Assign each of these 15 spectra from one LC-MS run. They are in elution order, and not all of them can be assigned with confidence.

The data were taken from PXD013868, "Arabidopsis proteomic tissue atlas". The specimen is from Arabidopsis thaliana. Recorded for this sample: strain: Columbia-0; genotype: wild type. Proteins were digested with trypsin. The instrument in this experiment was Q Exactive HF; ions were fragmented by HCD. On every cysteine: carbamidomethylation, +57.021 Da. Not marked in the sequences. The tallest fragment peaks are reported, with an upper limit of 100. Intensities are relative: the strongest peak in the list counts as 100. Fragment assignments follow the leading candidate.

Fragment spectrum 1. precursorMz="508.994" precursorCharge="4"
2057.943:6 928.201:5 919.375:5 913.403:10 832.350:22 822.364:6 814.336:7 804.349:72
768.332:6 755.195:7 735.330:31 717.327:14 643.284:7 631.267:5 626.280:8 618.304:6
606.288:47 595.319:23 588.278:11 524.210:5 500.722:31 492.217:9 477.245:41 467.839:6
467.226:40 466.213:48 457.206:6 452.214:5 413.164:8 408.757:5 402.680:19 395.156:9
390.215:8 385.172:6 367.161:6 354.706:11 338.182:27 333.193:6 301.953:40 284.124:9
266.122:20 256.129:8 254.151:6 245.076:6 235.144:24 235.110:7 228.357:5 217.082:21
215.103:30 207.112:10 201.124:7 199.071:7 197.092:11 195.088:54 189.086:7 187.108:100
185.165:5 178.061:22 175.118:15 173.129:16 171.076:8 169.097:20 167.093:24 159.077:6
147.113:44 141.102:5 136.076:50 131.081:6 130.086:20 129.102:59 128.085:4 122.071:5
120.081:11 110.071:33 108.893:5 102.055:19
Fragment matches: [(102.055, "immonium E"), (110.071, "immonium H"), (136.076, "immonium Y"), (167.093, "a2"), (175.118, "y1"), (195.088, "b2"), (266.122, "b3"), (338.182, "y2"), (354.706, "y5++"), (467.226, "y3"), (595.319, "y4"), (618.304, "y10-NH3++"), (643.284, "b6")]
Suggested sequence: GHAYVDHQTADEIKEYR with an M+1 precursor (prob. 98%)
Monoisotopic mass: 2030.9446 Da
Matched intensity: 25%
Precursor neutral mass: 2031.947 Da (M+1 peak)

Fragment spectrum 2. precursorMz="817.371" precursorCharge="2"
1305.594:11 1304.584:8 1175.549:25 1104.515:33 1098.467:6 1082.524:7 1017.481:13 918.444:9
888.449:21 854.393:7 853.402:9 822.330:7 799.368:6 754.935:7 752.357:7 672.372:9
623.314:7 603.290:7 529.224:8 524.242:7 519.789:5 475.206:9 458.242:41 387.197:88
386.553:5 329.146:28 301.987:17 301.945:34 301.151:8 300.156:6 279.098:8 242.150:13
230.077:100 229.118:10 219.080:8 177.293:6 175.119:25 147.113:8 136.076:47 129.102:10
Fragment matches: [(175.119, "y1"), (229.118, "VE internal"), (230.077, "b2"), (300.156, "VEA internal"), (301.151, "a3"), (329.146, "b3"), (387.197, "y3"), (458.242, "y4"), (529.224, "b5"), (672.372, "y6"), (888.449, "y8"), (1017.481, "y9"), (1104.515, "y10"), (1175.549, "y11"), (1304.584, "y12"), (1305.594, "y12 13C")]
Suggested sequence: DNVEASESETLAPDR with an M+1 precursor (prob. 99%)
Monoisotopic mass: 1631.7275 Da
Matched intensity: 63%
Precursor neutral mass: 1632.727 Da (M+1 peak)

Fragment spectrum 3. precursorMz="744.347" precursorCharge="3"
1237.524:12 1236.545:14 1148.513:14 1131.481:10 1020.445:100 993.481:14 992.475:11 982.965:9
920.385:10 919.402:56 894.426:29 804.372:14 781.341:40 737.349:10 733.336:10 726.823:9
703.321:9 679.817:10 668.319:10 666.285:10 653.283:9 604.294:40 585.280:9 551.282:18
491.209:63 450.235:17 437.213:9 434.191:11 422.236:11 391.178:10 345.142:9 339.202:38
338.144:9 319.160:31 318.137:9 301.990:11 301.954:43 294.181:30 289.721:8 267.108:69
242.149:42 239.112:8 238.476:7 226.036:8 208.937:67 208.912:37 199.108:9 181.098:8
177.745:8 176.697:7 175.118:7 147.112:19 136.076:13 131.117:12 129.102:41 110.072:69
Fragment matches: [(110.072, "immonium H"), (129.102, "y1-H2O"), (147.112, "y1"), (239.112, "a2"), (267.108, "b2"), (318.137, "b6-H2O++"), (338.144, "b3"), (345.142, "SEQ internal"), (391.178, "b7++"), (437.213, "b4"), (653.283, "b6"), (666.285, "y5"), (668.319, "y11++"), (781.341, "b7"), (894.426, "b8"), (992.475, "y8"), (993.481, "b9"), (1236.545, "y10")]
Suggested sequence: HEAVSEQLVEDPTKEETCK with an M+2 precursor (prob. 99%)
Monoisotopic mass: 2228.0267 Da
Matched intensity: 32%
Precursor neutral mass: 2230.019 Da (M+2 peak)

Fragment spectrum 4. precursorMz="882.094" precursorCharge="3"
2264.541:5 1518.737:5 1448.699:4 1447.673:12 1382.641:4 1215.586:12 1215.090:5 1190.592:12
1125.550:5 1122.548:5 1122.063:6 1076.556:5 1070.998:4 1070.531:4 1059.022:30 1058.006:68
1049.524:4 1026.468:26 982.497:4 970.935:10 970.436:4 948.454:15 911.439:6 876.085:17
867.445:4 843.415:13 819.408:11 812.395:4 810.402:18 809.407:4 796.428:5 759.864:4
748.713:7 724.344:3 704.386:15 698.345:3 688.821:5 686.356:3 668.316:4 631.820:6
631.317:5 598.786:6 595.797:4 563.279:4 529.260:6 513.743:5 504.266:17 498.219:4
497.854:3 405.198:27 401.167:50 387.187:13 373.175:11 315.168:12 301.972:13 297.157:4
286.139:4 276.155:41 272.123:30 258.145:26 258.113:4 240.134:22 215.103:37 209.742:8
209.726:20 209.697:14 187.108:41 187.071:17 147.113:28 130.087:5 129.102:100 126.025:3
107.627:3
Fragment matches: [(129.102, "y1-H2O"), (130.087, "y1-NH3"), (147.113, "y1"), (187.071, "GE internal"), (187.108, "a2"), (215.103, "b2"), (258.145, "y2-H2O"), (272.123, "b3"), (276.155, "y2"), (286.139, "VGE internal"), (297.157, "GEK-H2O internal"), (315.168, "GEK internal"), (373.175, "a4"), (387.187, "y3-H2O"), (401.167, "b4"), (405.198, "y3"), (498.219, "PAVDD internal"), (504.266, "y4"), (513.743, "b10++"), (529.260, "b5"), (563.279, "b11++"), (595.797, "y10++"), (598.786, "b12++"), (631.317, "y11++"), (631.820, "y11++ 13C"), (688.821, "y12++"), (704.386, "y6"), (724.344, "y13++"), (759.864, "y14++"), (796.428, "b8"), (809.407, "y15++"), (819.408, "y7"), (843.415, "y24+++"), (876.085, "parent-NH3+++"), (911.439, "b9"), (948.454, "y8"), (970.436, "b19++"), (970.935, "b19++ 13C"), (1026.468, "b10"), (1058.006, "y20++"), (1076.556, "y9"), (1122.063, "y21++"), (1125.550, "b11"), (1190.592, "y10"), (1215.090, "y23++"), (1215.586, "y23++ 13C"), (1382.641, "b14"), (1447.673, "y13"), (1518.737, "y14")]
Suggested sequence: DVGEKPAVDDVAADANKEDTVVEEK with an M+1 precursor (prob. 99%)
Monoisotopic mass: 2642.2559 Da
Matched intensity: 80%
Protein's organism: Arabidopsis thaliana
Precursor neutral mass: 2643.260 Da (M+1 peak)

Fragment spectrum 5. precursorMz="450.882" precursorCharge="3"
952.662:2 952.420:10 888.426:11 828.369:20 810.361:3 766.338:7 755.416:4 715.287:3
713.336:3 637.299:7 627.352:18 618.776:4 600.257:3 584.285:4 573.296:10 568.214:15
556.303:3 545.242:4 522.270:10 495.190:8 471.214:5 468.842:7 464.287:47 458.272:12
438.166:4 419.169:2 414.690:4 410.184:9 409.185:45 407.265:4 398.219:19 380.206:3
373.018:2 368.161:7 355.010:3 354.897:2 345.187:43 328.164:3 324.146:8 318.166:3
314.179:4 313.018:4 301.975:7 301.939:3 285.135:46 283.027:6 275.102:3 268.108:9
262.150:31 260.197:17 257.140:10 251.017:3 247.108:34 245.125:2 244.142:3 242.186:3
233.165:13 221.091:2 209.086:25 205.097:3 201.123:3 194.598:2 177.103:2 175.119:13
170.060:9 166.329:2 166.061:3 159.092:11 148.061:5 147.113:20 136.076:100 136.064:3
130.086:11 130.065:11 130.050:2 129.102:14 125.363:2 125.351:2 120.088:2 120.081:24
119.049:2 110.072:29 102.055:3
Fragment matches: [(102.055, "immonium E"), (110.072, "immonium H"), (120.081, "immonium F"), (159.092, "immonium W"), (175.119, "y1"), (205.097, "y3++"), (233.165, "a2"), (244.142, "y2-H2O"), (245.125, "y2-NH3"), (262.150, "y2"), (345.187, "y3-CH4SO"), (380.206, "b3-H2O"), (398.219, "b3"), (409.185, "y3"), (414.690, "b6++"), (458.272, "y4-CH4SO"), (471.214, "FHW internal"), (522.270, "y4"), (545.242, "y8++"), (568.214, "HWED internal"), (573.296, "y5-CH4SO"), (600.257, "FHWE internal"), (618.776, "y9++"), (637.299, "y5"), (713.336, "b5"), (766.338, "y6"), (810.361, "b6-H2O"), (828.369, "b6"), (888.426, "y7-CH4SO"), (952.420, "y7")]
Suggested sequence: LFHWEDIM(+15.99)SR with an M+1 precursor (prob. 99%)
Monoisotopic mass: 1348.6234 Da
Matched intensity: 42%
Protein's organism: Arabidopsis thaliana
Precursor neutral mass: 1349.624 Da (M+1 peak)

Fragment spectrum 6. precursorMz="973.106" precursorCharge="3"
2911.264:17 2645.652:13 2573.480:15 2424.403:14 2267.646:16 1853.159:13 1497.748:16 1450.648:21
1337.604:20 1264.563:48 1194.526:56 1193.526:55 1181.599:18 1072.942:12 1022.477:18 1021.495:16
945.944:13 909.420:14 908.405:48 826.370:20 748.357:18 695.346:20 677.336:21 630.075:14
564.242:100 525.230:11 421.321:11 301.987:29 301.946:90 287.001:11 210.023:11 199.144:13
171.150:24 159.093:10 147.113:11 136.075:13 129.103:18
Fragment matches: [(129.103, "y1-H2O"), (136.075, "immonium Y"), (147.113, "y1"), (564.242, "y4"), (677.336, "y5"), (748.357, "y6"), (826.370, "b15++"), (908.405, "y7"), (1021.495, "y8"), (1193.526, "y10"), (1194.526, "y10 13C"), (1264.563, "y11"), (1450.648, "y13")]
Suggested sequence: EVHYGSYATTEQVN(+0.98)AAGDLCAICQEK with an M+2 precursor (prob. 65%); EVHYGSYATTEQVNAAGDLCAICQEK with an M+3 precursor (prob. 20%); EVHYGSYATTEQ(+0.98)VNAAGDLCAICQEK with an M+2 precursor (prob. 5%)
Precursor neutral mass: 2916.296 Da (M+2 peak)

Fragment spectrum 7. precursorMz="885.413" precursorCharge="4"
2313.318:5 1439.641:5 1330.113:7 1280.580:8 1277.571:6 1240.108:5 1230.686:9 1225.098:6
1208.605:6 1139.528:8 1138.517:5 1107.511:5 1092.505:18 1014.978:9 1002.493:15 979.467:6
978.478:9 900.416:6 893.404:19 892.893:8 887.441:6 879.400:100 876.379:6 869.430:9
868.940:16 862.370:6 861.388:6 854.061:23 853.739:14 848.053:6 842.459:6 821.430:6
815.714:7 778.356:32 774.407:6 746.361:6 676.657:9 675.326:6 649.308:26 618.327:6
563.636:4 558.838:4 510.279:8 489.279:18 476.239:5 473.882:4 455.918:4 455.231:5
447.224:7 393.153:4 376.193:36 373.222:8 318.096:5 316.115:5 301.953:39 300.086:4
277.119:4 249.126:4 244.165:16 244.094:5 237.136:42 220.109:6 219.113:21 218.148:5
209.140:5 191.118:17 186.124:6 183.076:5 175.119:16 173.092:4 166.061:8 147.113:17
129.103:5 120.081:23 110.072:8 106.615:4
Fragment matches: [(110.072, "immonium H"), (120.081, "immonium F"), (175.119, "y1"), (191.118, "a2"), (209.140, "VH-CO internal"), (219.113, "b2"), (237.136, "VH internal"), (316.115, "Q(+0.98)EG internal"), (376.193, "y4"), (447.224, "b4"), (489.279, "y5"), (649.308, "y6"), (778.356, "y7"), (854.061, "b24+++"), (861.388, "y8-H2O"), (862.370, "y8-NH3"), (879.400, "y8"), (978.478, "y9"), (1014.978, "b19++"), (1092.505, "y10"), (1280.580, "b24++"), (1330.113, "b25++")]
Suggested sequence: AFLDVHEQ(+0.98)EGSHAGGIHLEMTGQNVTECIGGSR with an M+1 precursor (prob. 70%); AFLDVHEQEGSHAGGIHLEMTGQNVTECIGGSR with an M+2 precursor (prob. 15%)
Precursor neutral mass: 3537.623 Da (M+1 peak)

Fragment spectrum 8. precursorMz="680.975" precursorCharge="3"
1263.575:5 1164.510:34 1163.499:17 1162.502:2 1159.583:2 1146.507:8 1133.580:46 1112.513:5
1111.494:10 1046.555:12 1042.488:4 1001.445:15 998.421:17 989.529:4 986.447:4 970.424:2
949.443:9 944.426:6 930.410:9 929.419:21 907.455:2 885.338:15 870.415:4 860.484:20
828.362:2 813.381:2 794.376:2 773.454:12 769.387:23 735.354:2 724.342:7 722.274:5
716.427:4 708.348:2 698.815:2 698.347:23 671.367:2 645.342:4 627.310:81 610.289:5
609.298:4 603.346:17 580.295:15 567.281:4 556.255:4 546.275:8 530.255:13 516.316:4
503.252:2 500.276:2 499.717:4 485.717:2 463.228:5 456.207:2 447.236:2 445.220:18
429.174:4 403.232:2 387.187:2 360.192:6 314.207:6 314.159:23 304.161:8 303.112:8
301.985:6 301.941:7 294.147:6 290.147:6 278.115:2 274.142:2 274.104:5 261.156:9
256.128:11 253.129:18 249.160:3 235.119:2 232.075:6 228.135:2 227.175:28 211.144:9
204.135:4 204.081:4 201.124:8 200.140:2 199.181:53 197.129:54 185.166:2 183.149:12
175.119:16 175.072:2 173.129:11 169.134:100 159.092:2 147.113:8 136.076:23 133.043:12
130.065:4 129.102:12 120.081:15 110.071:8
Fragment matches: [(110.071, "immonium H"), (120.081, "immonium F"), (133.043, "immonium C(cam)"), (136.076, "immonium Y"), (175.119, "y1"), (278.115, "b2"), (303.112, "CAA internal"), (304.161, "y2"), (314.159, "y5++"), (456.207, "y8-H2O++"), (499.717, "b7++"), (530.255, "y4"), (556.255, "b8++"), (609.298, "y5-H2O"), (610.289, "y5-NH3"), (627.310, "y5"), (698.347, "y6"), (722.274, "b5"), (724.342, "y12-H2O++"), (769.387, "y7"), (813.381, "y13++"), (885.338, "b6"), (929.419, "y8"), (970.424, "a7"), (998.421, "b7"), (1042.488, "y9"), (1111.494, "b8")]
Suggested sequence: NYHCFYLLCAAPPEER with an M+1 precursor (prob. 99%)
Monoisotopic mass: 2038.9030 Da
Matched intensity: 33%
Precursor neutral mass: 2039.903 Da (M+1 peak)

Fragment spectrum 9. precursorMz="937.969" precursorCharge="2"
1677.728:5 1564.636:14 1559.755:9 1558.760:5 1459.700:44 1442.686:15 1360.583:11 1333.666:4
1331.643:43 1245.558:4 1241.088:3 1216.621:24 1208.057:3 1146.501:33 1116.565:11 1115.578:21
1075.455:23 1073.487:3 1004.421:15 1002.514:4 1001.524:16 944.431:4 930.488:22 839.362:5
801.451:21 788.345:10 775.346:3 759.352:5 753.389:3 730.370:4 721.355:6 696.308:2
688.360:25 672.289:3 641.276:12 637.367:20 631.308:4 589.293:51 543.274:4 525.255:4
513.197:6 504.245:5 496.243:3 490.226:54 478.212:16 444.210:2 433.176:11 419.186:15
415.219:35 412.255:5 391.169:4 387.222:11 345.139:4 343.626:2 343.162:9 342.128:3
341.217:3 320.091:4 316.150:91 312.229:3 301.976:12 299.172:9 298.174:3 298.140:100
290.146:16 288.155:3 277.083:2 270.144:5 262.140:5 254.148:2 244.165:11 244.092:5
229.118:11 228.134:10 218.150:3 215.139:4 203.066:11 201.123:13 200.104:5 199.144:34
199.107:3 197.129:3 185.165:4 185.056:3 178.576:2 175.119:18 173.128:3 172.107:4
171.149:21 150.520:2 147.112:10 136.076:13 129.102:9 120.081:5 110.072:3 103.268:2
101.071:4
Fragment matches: [(101.071, "immonium Q"), (171.149, "VV-CO internal"), (173.128, "SL-CO internal"), (175.119, "y1"), (185.056, "b2-H2O"), (199.144, "VV internal"), (201.123, "SL internal"), (203.066, "b2"), (228.134, "VQ internal"), (244.092, "QD internal"), (288.155, "a3"), (290.146, "y2"), (298.140, "b3-H2O"), (312.229, "LVV internal"), (316.150, "b3"), (341.217, "LVQ internal"), (343.162, "VQD internal"), (345.139, "QDT internal"), (387.222, "a4"), (415.219, "b4"), (419.186, "y3"), (444.210, "VQDT internal"), (490.226, "y4"), (543.274, "b5"), (589.293, "y5"), (641.276, "b6-NH3"), (688.360, "y6"), (721.355, "y13-H2O++"), (759.352, "b7"), (801.451, "y7"), (930.488, "y8"), (944.431, "b9"), (1001.524, "y9"), (1115.578, "y10"), (1216.621, "y11"), (1331.643, "y12"), (1442.686, "y13-NH3"), (1459.700, "y13"), (1558.760, "y14"), (1559.755, "y14 13C")]
Suggested sequence: DSLVQDTNAELVVAEDR with an M+1 precursor (prob. 99%)
Monoisotopic mass: 1872.9065 Da
Matched intensity: 67%
Precursor neutral mass: 1873.923 Da (M+1 peak)

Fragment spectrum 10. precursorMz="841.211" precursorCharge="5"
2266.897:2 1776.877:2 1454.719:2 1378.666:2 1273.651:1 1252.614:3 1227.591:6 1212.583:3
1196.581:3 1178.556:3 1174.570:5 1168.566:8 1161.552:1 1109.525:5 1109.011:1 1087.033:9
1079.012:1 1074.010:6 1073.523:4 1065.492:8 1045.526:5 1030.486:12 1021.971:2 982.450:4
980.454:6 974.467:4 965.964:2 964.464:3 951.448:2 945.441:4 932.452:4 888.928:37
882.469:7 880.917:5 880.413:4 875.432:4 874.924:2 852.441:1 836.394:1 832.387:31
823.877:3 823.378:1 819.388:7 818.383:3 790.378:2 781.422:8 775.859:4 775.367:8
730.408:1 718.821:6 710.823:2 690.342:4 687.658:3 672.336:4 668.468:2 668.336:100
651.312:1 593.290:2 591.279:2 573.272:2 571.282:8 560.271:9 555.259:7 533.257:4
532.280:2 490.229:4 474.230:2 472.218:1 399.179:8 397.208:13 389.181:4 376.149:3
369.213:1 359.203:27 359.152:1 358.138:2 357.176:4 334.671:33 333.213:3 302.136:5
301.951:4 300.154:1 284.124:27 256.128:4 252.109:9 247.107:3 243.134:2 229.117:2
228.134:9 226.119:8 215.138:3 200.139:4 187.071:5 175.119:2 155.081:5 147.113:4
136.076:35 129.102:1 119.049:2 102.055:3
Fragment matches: [(102.055, "immonium E"), (136.076, "immonium Y"), (155.081, "PG internal"), (175.119, "y1"), (187.071, "GE internal"), (200.139, "IN-CO internal"), (215.138, "TL internal"), (226.119, "PQ internal"), (228.134, "IN internal"), (229.117, "VE internal"), (243.134, "EI internal"), (252.109, "b2"), (284.124, "PGE internal"), (300.154, "GEL internal"), (334.671, "y6++"), (357.176, "EIN internal"), (359.203, "y3"), (389.181, "YPQ internal"), (397.208, "LPGE internal"), (399.179, "b3"), (474.230, "y4"), (490.229, "PQYT internal"), (555.259, "b14+++"), (560.271, "PGELY internal"), (571.282, "y5"), (591.279, "PQYTT internal"), (651.312, "y6-NH3"), (668.336, "y6"), (690.342, "PQYTTV internal"), (718.821, "b12++"), (775.367, "b13++"), (781.422, "y7"), (823.378, "b14-H2O++"), (823.877, "b14-NH3++"), (832.387, "b14++"), (874.924, "y15-H2O++"), (875.432, "y15-NH3++"), (880.413, "b15-NH3++"), (880.917, "b15-NH3++ 13C"), (882.469, "y8"), (888.928, "b15++"), (932.452, "y16++"), (965.964, "b17++"), (1021.971, "b18-NH3++"), (1030.486, "b18++"), (1045.526, "y9"), (1087.033, "b19++"), (1168.566, "b20++"), (1174.570, "y10"), (1273.651, "y11")]
Suggested sequence: NHFPSHYHSISEINLPGELYPQYTTVEYTLPPDPSR with an M+3 precursor (prob. 95%)
Monoisotopic mass: 4198.0072 Da
Matched intensity: 77%
Precursor neutral mass: 4201.019 Da (M+3 peak)

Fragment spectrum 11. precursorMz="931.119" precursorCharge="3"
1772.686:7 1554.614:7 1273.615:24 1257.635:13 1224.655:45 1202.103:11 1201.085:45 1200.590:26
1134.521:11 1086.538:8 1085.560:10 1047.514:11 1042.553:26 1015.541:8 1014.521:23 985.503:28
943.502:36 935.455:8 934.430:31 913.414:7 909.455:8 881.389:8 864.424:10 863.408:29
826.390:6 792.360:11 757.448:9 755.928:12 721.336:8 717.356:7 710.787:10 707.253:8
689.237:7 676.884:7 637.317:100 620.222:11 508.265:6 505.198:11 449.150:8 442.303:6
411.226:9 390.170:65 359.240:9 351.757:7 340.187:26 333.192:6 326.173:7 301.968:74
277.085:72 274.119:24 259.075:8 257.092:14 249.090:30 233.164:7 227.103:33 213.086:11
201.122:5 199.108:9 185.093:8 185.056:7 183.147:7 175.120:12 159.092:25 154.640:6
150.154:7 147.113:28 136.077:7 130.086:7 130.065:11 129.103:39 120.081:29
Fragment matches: [(175.120, "y1"), (213.086, "b2-CH4SO"), (249.090, "a2"), (259.075, "b2-H2O"), (277.085, "b2"), (326.173, "b3-CH4SO"), (359.240, "y3"), (390.170, "b3"), (505.198, "b4"), (620.222, "b5"), (676.884, "y12++"), (689.237, "b6-H2O"), (707.253, "b6"), (985.503, "y19++"), (1014.521, "y9"), (1085.560, "y21++"), (1200.590, "y23++"), (1201.085, "y23++ 13C"), (1224.655, "y11")]
Suggested sequence: M(+15.99)EIDDSIGMSGEGVKPLPNDITDALR with an M+2 precursor (prob. 90%)
Monoisotopic mass: 2788.3259 Da
Matched intensity: 34%
Precursor neutral mass: 2790.335 Da (M+2 peak)

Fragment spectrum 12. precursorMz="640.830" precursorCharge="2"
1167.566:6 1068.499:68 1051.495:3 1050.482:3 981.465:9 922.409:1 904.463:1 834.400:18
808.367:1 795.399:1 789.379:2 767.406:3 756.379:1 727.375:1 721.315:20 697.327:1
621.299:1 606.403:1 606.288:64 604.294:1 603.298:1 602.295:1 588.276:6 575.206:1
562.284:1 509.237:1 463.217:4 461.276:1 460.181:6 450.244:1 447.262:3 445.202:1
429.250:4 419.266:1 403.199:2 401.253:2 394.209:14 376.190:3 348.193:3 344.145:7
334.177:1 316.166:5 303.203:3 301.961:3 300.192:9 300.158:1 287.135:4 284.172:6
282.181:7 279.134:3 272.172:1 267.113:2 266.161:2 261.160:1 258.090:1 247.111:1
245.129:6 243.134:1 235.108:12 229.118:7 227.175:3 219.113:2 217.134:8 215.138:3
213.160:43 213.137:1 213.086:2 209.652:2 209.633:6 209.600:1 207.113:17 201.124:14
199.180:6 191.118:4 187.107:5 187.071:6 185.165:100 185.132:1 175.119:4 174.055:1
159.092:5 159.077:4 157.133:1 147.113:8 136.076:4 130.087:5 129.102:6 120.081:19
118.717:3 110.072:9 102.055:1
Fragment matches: [(120.081, "immonium F"), (129.102, "y1-H2O"), (130.087, "y1-NH3"), (147.113, "y1"), (159.092, "immonium W"), (185.165, "a2"), (187.107, "VS internal"), (201.124, "LD-CO internal"), (207.113, "SF-CO internal"), (213.086, "DP internal"), (213.160, "b2"), (229.118, "LD internal"), (235.108, "SF internal"), (261.160, "FL internal"), (282.181, "b3-H2O"), (300.192, "b3"), (316.166, "VSF-H2O internal"), (334.177, "VSF internal"), (348.193, "SFL internal"), (394.209, "y3"), (419.266, "a4"), (429.250, "b4-H2O"), (447.262, "b4"), (460.181, "PDGW(+3.99) internal"), (463.217, "SFLD internal"), (509.237, "y4"), (588.276, "y5-H2O"), (606.288, "y5"), (721.315, "y6"), (834.400, "y7"), (981.465, "y8"), (1050.482, "y9-H2O"), (1051.495, "y9-H2O 13C"), (1068.499, "y9"), (1167.566, "y10")]
Suggested sequence: IVSFLDPDGW(+3.99)K (prob. 85%)
Monoisotopic mass: 1279.6449 Da
Matched intensity: 78%
Precursor neutral mass: 1279.645 Da

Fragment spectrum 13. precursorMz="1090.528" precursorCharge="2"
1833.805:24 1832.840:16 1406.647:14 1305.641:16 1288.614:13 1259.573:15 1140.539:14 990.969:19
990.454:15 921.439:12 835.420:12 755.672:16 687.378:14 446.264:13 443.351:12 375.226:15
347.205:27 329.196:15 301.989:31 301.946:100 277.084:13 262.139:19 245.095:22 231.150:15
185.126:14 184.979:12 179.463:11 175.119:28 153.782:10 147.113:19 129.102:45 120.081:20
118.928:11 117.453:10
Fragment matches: [(120.081, "immonium F"), (129.102, "y1-H2O"), (147.113, "y1"), (262.139, "y2"), (329.196, "b3-H2O"), (347.205, "b3"), (375.226, "y3"), (446.264, "y4"), (835.420, "b7"), (990.454, "y17++"), (1832.840, "y16")]
Suggested sequence: KAFPLYDSSYDSVMEAIDK with an M+1 precursor (prob. 90%)
Monoisotopic mass: 2178.0191 Da
Matched intensity: 33%
Precursor neutral mass: 2179.041 Da (M+1 peak)

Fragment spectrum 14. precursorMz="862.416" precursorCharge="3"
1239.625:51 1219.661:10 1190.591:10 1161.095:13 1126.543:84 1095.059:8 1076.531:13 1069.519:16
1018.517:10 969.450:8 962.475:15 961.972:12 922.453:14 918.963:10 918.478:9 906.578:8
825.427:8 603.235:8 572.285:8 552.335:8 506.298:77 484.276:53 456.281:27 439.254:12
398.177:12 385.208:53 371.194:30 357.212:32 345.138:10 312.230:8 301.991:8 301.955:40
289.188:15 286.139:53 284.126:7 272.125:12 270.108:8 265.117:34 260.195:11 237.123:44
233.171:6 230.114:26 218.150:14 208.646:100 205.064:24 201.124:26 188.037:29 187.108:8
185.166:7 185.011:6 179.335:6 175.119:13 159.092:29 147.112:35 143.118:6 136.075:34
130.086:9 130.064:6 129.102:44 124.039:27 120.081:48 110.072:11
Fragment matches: [(129.102, "y1-H2O"), (130.086, "y1-NH3"), (136.075, "immonium Y"), (147.112, "y1"), (159.092, "immonium W"), (201.124, "y2-NH3"), (205.064, "b2"), (218.150, "y2"), (289.188, "y3"), (825.427, "y15++"), (918.478, "y16++"), (961.972, "y17++"), (962.475, "y17++ 13C"), (1018.517, "y18++"), (1190.591, "y21++")]
Suggested sequence: GM(+15.99)TQDLSWDNAAEKYEEVLVAAK with an M+1 precursor (prob. 85%)
Monoisotopic mass: 2583.2163 Da
Matched intensity: 21%
Precursor neutral mass: 2584.226 Da (M+1 peak)

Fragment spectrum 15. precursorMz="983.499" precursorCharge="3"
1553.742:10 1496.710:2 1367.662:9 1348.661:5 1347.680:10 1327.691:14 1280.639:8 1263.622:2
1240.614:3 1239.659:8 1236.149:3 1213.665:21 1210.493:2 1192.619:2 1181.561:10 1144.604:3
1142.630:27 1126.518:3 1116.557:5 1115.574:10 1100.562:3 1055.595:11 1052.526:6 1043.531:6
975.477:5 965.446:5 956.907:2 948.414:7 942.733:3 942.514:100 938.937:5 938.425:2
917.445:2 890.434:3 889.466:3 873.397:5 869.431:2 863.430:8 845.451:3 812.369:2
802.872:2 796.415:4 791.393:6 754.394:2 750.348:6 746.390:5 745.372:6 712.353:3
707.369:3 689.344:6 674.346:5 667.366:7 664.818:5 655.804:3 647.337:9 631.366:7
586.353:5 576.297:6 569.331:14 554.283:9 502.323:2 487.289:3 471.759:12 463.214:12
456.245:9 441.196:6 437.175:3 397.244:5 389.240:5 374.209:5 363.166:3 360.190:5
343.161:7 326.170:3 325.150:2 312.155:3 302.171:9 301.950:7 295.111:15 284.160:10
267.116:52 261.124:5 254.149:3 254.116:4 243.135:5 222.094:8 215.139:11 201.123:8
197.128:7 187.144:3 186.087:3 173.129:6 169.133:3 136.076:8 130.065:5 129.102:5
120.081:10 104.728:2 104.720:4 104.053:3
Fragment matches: [(104.053, "immonium M"), (129.102, "y1-H2O"), (136.076, "immonium Y"), (169.133, "PV-CO internal"), (173.129, "SI-CO internal"), (186.087, "GQ internal"), (197.128, "PV internal"), (201.123, "SI internal"), (215.139, "EL-CO internal"), (243.135, "EL internal"), (261.124, "YP internal"), (267.116, "a2"), (295.111, "b2"), (312.155, "PVD internal"), (343.161, "PSSA internal"), (389.240, "y3"), (397.244, "SLPV internal"), (441.196, "PVDE internal"), (456.245, "PSSAL internal"), (471.759, "y8++"), (502.323, "y4"), (554.283, "PVDEL internal"), (569.331, "PSSALL internal"), (631.366, "y5"), (667.366, "PVDELI internal"), (746.390, "y6"), (750.348, "b7"), (802.872, "b15-H2O++"), (863.430, "b8"), (938.937, "b18-NH3++"), (942.514, "y8"), (1043.531, "y19++"), (1052.526, "b20++"), (1055.595, "y9"), (1142.630, "y10"), (1213.665, "y11"), (1327.691, "y25++")]
Suggested sequence: MYPSSALLGQDKDESIASLPVDELIEK (prob. 90%)
Monoisotopic mass: 2947.4736 Da
Matched intensity: 58%
Precursor neutral mass: 2947.475 Da